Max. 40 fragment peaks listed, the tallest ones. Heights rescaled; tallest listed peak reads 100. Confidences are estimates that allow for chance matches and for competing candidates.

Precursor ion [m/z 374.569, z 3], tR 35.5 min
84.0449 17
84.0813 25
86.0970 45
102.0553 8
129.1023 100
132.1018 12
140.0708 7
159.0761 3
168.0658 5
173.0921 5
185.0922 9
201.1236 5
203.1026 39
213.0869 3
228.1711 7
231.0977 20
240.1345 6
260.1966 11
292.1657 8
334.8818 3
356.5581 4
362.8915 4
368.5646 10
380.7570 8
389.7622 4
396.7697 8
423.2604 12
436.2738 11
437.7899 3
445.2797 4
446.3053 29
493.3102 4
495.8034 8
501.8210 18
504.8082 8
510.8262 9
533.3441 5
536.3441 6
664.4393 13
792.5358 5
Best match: TEVKKIYKL [secure, 99%]
Mods: none; Monoisotopic mass: 1120.6856 Da; Explained intensity: 63%; From protein: EKC/KEOPS complex subunit TPRKB (TPRKB, Q9Y3C4); Precursor neutral mass: 1120.685 Da; Order not fixed by the main ion series: none
Identified fragments: 132.1018 (y1 +L); 260.1966 (y2 +K); 423.2604 (y3 +Y); 536.3441 (y4 +I); 664.4393 (y5 +K); 792.5358 (y6 +K); 396.7697 (y6++); 446.3053 (y7++ +V); 510.8262 (y8++ +E); 231.0977 (b2 +TE); 495.8034 (b8++); 437.7899 (y7-NH3++); 501.8210 (y8-H2O++); 213.0869 (b2-H2O); 203.1026 (a2); 368.5646 (parent-H2O+++); 228.1711 (internal VK); 292.1657 (internal YK); 533.3441 (internal KKIY); 84.0449 (immonium E-H2O); 84.0813 (immonium K-NH3); 86.0970 (immonium L/I); 102.0553 (immonium E)

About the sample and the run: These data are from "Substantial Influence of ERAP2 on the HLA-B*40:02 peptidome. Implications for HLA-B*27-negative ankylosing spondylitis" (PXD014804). The sample comes from Homo sapiens. No enzymatic digestion preceded the measurement of these peptides. MS instrument: Q Exactive | fragmentation: HCD.